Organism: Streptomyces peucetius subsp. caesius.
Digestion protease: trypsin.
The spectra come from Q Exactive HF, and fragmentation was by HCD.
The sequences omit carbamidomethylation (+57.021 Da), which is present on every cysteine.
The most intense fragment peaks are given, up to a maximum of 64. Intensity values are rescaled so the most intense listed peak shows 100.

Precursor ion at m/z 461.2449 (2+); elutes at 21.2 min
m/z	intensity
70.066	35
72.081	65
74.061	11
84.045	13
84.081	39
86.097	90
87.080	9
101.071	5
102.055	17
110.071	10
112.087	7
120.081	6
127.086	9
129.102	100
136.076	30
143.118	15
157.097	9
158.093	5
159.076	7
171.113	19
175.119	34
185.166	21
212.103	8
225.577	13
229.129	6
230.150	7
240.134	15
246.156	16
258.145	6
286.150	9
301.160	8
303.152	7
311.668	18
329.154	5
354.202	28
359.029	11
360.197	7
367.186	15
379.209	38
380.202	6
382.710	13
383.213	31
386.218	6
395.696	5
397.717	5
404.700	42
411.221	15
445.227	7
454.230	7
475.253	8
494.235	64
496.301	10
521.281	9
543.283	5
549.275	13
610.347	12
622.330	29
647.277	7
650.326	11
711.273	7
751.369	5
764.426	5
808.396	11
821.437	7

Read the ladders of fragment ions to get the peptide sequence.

With m/z 461.2449 and charge 2+, the precursor has a neutral mass of 920.475 Da.

In the y series, reading runs from the C-terminus and begins at water plus a proton (19.018):
y1 175.119: +156.101 = R
y3 379.209: +204.090 = possibly F + G
y4 494.235: +115.026 = possibly D
y5 622.330: +128.095 = K
y6 751.369: +129.039 = E
y7 808.396: +57.027 = G
The last y ion falls 113.09 short of MH+, which corresponds to L/I

b-ion ladder, read starting at the N-terminus, from a single proton (1.007):
b2 171.113: +170.106 = possibly A + V, or G + L/I
b? 543.283: +372.170 = possibly W + W
Remainder from the last b ion to MH+ minus water: 360.19 = a gap that this step does not resolve

These singly charged ions give only part of the sequence: LGEK[gap 115.026][gap 204.090]R. L stands for leucine or isoleucine, which have the same mass.

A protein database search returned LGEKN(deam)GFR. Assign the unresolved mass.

115.026: N(deam), 115.027 by calculation
204.090: GF, 204.090 by calculation
The whole peptide comes to 920.472 Da, against 920.475 measured.

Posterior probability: 99%
What each peak is: 175.119 [y1]; 379.209 [y3]; 494.235 [y4]; 622.330 [y5]; 311.668 [y5^2]; 751.369 [y6]; 808.396 [y7]; 404.700 [y7^2]; 171.113 [b2]; 543.283 [b5]; 158.093 [y1-NH3]; 303.152 [y5-NH3^2]; 367.186 [y6-H2O^2]; 395.696 [y7-H2O^2]; 411.221 [b4-NH3]; 143.118 [a2]; 84.045 [Imm-E-H2O]; 84.081 [Imm-K-NH3]; 86.097 [Imm-L/I]; 102.055 [Imm-E]; 112.087 [Imm-R-NH3]; 120.081 [Imm-F]